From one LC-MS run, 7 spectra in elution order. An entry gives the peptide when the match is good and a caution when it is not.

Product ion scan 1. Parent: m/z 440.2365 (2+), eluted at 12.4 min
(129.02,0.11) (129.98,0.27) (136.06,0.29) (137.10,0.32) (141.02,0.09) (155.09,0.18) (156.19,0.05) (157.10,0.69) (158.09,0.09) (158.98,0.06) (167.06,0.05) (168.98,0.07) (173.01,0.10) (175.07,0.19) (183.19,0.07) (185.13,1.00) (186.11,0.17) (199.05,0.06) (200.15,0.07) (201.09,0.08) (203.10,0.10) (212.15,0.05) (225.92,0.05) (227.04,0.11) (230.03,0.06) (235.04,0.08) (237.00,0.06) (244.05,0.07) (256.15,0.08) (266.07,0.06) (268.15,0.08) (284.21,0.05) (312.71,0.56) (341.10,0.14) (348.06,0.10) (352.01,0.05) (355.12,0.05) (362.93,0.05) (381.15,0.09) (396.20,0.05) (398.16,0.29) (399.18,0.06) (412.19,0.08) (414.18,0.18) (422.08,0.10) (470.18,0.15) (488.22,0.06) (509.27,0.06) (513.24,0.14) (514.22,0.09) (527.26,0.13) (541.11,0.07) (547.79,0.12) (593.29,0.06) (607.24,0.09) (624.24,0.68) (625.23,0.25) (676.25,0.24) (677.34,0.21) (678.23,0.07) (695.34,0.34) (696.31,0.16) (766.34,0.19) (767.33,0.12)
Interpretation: AIANEPEK(+8)
How sure: almost certain
Mods: a heavy SILAC label on K8 | Chemical formula: C31[13C]6H62N8[15N]2O14 | Calculated mass: 878.4589 Da | Error: -0.5 ppm | Explained intensity: 47% | Protein: DNA mismatch repair protein MSH2 (MSH2, P25847)
Ion assignments:
y1-H2O	137.10
y1	155.09
a2	157.10
b2-H2O	167.06
b2	185.13
b3	256.15
y2-H2O	266.07
y2	284.21
y5++	312.71
y3	381.15
y5-NH3	607.24
y5	624.24
y5 M+1	625.23
y6	695.34
y6 M+1	696.31

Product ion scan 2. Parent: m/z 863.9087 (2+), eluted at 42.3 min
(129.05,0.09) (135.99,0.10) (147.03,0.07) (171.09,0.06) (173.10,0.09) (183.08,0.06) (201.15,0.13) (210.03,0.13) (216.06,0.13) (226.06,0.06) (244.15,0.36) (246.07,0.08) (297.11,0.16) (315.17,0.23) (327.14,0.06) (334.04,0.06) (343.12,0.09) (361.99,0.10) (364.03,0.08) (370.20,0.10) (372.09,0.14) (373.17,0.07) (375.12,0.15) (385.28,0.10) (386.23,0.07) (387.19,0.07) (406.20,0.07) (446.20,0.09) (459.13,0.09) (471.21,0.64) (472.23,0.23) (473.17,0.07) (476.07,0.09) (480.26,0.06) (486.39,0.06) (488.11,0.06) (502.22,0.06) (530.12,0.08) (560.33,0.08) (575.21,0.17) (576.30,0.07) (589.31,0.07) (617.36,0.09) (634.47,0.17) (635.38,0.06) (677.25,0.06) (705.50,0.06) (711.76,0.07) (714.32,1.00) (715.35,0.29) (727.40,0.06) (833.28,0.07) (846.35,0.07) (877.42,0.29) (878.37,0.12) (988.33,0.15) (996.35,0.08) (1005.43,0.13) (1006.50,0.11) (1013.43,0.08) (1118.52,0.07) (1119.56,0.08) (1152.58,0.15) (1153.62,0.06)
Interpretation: VTNMEFQYPGTSKPQ
How sure: almost certain
Mods: none | Chemical formula: C76H115N19O25S | Calculated mass: 1725.8032 Da | Error: -0.2 ppm | Explained intensity: 53% | Protein: Elongation factor 3A (YEF3, P16521)
Ion assignments:
y1-H2O	129.05
imm(Y)	135.99
y1	147.03
a2	173.10
b2-H2O	183.08
b2	201.15
y2-H2O	226.06
y2	244.15
b3-H2O	297.11
b3	315.17
y3	372.09
b4	446.20
y4	459.13
y5	560.33
b5	575.21
b5 M+1	576.30
y6	617.36
y7	714.32
y7 M+1	715.35
b7-NH3	833.28
y8	877.42
y8 M+1	878.37
b8-NH3	996.35
y9	1005.43
b8	1013.43
y10	1152.58
y10 M+1	1153.62

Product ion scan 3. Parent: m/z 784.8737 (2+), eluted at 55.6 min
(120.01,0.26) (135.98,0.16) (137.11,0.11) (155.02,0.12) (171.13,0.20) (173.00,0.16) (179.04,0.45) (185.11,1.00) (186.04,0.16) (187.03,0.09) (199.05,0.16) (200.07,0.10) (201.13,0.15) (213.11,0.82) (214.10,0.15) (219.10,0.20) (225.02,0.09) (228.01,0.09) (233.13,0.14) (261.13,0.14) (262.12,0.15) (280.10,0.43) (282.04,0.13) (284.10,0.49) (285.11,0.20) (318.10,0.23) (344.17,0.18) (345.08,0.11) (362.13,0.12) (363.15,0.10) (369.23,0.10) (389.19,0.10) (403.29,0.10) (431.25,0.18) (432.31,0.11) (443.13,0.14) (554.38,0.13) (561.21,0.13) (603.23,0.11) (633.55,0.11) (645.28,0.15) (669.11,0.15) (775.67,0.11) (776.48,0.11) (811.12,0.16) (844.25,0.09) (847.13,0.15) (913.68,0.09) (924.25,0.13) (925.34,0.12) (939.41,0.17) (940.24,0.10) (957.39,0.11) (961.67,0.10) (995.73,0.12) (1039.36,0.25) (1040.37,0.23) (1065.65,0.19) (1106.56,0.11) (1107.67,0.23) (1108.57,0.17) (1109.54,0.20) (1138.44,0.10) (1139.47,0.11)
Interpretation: IVAFVDIGHSSYTC(cam)
How sure: almost certain
Mods: carbamidomethylation on C14 | Chemical formula: C70H105N17O22S | Calculated mass: 1567.7341 Da | Error: -0.8 ppm | Explained intensity: 43% | Protein: Heat shock protein homolog SSE1 (SSE1, P32589)
Ion assignments:
imm(F)	120.01
imm(Y)	135.98
y1	179.04
a2	185.11
b2	213.11
y2	280.10
b3	284.10
a4	403.29
b4	431.25
y3	443.13
b6	645.28
parent-H2O++	775.67
y7	811.12
y8	924.25
y9	1039.36
y10	1138.44

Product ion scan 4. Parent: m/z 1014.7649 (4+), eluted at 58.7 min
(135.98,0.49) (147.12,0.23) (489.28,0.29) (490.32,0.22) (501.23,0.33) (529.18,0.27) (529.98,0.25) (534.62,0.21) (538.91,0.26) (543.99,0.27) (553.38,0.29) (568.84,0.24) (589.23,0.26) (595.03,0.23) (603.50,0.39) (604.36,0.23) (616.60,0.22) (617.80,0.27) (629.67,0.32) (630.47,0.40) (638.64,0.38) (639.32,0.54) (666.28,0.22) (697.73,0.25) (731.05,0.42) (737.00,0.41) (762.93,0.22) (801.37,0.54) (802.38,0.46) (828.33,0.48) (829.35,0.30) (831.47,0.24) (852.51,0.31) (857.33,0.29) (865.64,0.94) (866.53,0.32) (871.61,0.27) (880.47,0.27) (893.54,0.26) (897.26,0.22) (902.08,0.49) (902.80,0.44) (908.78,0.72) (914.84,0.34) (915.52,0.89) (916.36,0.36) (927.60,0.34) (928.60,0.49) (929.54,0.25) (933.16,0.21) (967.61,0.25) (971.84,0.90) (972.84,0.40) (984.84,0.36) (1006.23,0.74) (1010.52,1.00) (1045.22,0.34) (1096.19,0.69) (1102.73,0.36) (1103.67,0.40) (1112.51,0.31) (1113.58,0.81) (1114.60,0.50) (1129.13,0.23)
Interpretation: RAPLSLLESHTAPVEQVIFDSTDNTVGYSVSQDHTIK via the M+1 peak
How sure: highly likely
Mods: none | Chemical formula: C177H280N48O61 | Calculated mass: 4054.0284 Da | Explained intensity: 28% | Protein: Ribosome biogenesis protein YTM1 (YTM1, Q12024)
Ion assignments:
imm(Y)	135.98
y1	147.12
b11++	603.50
y11++	617.80
b14++	737.00
b15++	801.37
y7	828.33
y7 M+1	829.35
b16++	865.64
b8	880.47
y8	927.60
b9	967.61
b18++	971.84
y27+++	984.84
b19++	1045.22
b20++	1102.73

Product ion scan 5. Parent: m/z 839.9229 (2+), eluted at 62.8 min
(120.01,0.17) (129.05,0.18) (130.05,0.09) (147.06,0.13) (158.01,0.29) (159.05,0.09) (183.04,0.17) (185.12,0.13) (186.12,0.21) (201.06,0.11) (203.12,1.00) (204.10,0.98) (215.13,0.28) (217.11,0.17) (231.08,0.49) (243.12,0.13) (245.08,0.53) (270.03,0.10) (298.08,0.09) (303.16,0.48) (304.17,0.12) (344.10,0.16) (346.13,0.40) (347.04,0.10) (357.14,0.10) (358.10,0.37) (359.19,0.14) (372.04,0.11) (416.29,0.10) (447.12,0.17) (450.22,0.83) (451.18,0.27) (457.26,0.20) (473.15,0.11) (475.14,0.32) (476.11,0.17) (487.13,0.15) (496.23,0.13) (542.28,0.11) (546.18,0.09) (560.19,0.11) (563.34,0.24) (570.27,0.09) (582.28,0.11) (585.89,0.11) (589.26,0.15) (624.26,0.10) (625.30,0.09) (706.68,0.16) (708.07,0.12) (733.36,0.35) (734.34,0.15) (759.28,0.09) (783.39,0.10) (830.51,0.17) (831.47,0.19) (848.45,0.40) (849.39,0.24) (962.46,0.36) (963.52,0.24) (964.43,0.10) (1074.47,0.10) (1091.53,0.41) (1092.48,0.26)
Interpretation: MVDELENN(deam)GLIFVGK
How sure: highly likely
Mods: deamidation on N8 | Chemical formula: C74H119N17O25S | Calculated mass: 1677.8284 Da | Error: +1.7 ppm | Explained intensity: 60% | Protein: CTP synthase 1 (URA7, P28274)
Ion assignments:
imm(F)	120.01
y1-H2O	129.05
y1	147.06
y2-H2O	186.12
a2	203.12
y2	204.10
b2	231.08
y3	303.16
b3	346.13
a4	447.12
y4	450.22
y4 M+1	451.18
b4	475.14
a5	560.19
y5	563.34
b5-H2O	570.27
y7	733.36
y7 M+1	734.34
y8	848.45
y8 M+1	849.39
y9	962.46
y9 M+1	963.52
y10-NH3	1074.47
y10	1091.53
y10 M+1	1092.48

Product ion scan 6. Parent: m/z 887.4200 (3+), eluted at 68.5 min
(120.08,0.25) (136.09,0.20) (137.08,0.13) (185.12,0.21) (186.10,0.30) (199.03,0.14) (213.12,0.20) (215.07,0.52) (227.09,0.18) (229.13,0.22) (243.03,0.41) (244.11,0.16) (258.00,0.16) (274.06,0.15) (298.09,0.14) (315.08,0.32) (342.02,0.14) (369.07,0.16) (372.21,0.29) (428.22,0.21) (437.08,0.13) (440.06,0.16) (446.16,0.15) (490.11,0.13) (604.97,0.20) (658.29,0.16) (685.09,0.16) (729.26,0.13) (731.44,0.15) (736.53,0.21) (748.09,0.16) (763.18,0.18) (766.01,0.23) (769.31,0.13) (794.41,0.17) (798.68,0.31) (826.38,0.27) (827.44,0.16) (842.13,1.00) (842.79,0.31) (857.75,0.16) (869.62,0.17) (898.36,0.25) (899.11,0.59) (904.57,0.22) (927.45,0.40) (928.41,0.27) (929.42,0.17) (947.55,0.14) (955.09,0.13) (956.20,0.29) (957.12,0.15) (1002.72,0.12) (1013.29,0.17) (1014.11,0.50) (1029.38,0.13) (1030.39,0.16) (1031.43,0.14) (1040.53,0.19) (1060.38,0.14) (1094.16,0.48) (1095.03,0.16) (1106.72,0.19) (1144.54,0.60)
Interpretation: LEETC(cam)DDISASNDELFRDFLLR via the M+2 peak
How sure: more likely than not
Also possible: LEETC(cam)DDISASN(deam)DELFRDFLLR via the M+1 peak (less likely)
Protein: T-complex protein 1 subunit epsilon (CCT5, P40413)
Ion assignments (first sequence):
imm(F)	120.08
a2	215.07
b2	243.03
b3	372.21
y9++	604.97
b6	748.09
y12++ or y19+++	763.18
y13++	798.68
y14++	842.13
y15++	898.36
y16++	956.20
y19++	1144.54

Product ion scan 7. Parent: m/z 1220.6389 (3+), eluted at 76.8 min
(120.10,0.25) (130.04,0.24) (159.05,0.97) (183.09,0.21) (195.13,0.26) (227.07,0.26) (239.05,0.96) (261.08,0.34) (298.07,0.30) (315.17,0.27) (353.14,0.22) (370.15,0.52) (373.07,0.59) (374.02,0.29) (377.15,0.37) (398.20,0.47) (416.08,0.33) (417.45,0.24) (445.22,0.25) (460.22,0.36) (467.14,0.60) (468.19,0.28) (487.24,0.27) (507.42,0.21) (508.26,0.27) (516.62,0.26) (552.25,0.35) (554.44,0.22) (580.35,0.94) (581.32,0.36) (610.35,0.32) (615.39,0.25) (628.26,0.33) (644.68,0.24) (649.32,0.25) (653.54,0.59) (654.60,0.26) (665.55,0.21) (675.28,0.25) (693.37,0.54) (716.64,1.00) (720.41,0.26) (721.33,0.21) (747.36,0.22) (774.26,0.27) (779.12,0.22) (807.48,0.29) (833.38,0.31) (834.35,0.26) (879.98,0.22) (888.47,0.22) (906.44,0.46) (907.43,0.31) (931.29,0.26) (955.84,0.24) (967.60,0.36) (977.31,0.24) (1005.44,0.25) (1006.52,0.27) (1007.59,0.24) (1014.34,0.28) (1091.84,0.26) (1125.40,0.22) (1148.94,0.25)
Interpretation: HTLDIINVLTDQNPIQVVVDAITNTGPREDTTR via the M+1 peak
How sure: more likely than not
Also possible: HTLDIINVLTDQNPIQVVVDAITN(deam)TGPREDTTR (less likely)
Protein: Small ribosomal subunit protein uS7 (RPS5, P26783)
Ion assignments (first sequence):
b2++	120.10
b2	239.05
y3	377.15
b4	467.14
b5	580.35
b5 M+1	581.32
b6-H2O	675.28
b6	693.37
b7	807.48
b8-H2O	888.47
b8	906.44
b8 M+1	907.43
y8	931.29
y20++	1091.84
y21++	1148.94

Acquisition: Species: Saccharomyces cerevisiae. Sample conditions: material: chromatin fraction. Cleaved with trypsin. MS/MS on Orbitrap Fusion, fragmentation by HCD. Fragments were measured at unit resolution, so match them within 0.5 m/z.